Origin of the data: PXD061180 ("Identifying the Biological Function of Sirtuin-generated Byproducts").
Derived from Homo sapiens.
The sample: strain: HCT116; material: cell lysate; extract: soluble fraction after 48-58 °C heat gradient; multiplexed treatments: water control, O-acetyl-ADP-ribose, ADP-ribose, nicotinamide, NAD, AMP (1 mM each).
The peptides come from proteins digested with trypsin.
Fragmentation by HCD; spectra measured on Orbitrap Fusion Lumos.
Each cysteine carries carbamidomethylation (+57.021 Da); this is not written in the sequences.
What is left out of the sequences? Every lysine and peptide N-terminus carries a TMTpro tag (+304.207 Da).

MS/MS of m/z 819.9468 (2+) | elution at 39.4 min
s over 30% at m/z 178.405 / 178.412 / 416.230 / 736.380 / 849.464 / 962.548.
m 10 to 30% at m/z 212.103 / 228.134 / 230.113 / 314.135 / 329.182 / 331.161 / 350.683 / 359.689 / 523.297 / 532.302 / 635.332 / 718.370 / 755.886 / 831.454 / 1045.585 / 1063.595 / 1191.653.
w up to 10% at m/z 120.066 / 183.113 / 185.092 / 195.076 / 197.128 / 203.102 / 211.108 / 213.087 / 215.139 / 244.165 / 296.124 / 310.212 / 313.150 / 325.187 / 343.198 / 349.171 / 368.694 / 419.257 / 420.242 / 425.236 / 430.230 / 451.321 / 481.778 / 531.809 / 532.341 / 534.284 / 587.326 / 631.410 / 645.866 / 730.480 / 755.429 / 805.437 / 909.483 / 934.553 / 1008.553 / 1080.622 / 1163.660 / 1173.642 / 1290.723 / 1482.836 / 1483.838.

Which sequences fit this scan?
#1 DNTTLLTQVQTT 99%

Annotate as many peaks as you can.
y1 120.066, int. TL-18 197.128, y2-18 203.102, int. TQ-18 212.103, int. TL 215.139, int. QV 228.134, int. TQ 230.113, int. LTQ-18 325.187, int. TQV 329.182, y3-18 331.161, int. LTQ 343.198, y3 349.171, b1 420.242, y4-18 430.230, b2 534.284, b3 635.332, b4-18 718.370, b4 736.380, b5-18 831.454, b5 849.464, a6 934.553, b6 962.548, b7-18 1045.585, b7 1063.595, a8 1163.660, b8-18 1173.642, b8 1191.653, b9 1290.723

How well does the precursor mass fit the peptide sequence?
Theoretical m/z 819.9471; mass error -0.4 ppm.

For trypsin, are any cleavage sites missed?
None present.